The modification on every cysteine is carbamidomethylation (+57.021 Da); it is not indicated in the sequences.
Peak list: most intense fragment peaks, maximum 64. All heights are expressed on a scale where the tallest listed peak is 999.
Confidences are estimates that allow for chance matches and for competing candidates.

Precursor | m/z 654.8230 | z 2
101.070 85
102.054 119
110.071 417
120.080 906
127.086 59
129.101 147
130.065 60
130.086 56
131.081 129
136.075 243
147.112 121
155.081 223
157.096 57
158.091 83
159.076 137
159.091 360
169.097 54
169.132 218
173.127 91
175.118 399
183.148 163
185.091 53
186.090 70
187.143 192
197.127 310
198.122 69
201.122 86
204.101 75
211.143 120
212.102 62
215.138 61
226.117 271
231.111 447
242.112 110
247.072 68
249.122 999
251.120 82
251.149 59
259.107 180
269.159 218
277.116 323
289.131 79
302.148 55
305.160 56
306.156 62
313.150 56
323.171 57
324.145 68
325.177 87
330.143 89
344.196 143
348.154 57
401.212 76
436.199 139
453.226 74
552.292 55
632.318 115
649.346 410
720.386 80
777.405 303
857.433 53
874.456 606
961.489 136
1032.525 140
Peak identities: 175.118 = y1; 306.156 = y2; 453.226 = y3; 552.292 = y4; 649.346 = y5; 720.386 = y6; 777.405 = y7; 874.456 = y8; 961.489 = y9; 1032.525 = y10; 277.116 = b2; 348.154 = b3; 158.091 = y1-NH3; 289.131 = y2-NH3; 436.199 = y3-NH3; 632.318 = y5-NH3; 857.433 = y8-NH3; 259.107 = b2-H2O; 330.143 = b3-H2O; 102.054 = a1; 249.122 = a2; 127.086 = internal PG-CO; 131.081 = internal AS-CO; 155.081 = internal PG; 157.096 = internal SP-CO; 159.076 = internal AS; 169.097 = internal AP; 169.132 = internal PV-CO; 185.091 = internal SP; 197.127 = internal PV; 226.117 = internal PGA; 242.112 = internal SPG; 313.150 = internal ASPG; 323.171 = internal PGAP; 344.196 = internal PVF; 120.080 = immonium F
Possible peptides:
* EFASPGAPVFMR, 99%
Chemical formula: C60H89N15O16S; Calculated mass: 1307.6332 Da; Mass error: -1.4 ppm; Intensity explained: 66%; Bond coverage: 10 of 11; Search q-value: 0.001; Source protein: Cytidine deaminase (CLF_102855, G7YN75); Location: 103-114; Organism: Clonorchis sinensis

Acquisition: Organisms in this study: Rattus norvegicus and Clonorchis sinensis. Conditions of this sample: time: adult stage. The digest was prepared with trypsin. Which instrument? LTQ Orbitrap Elite.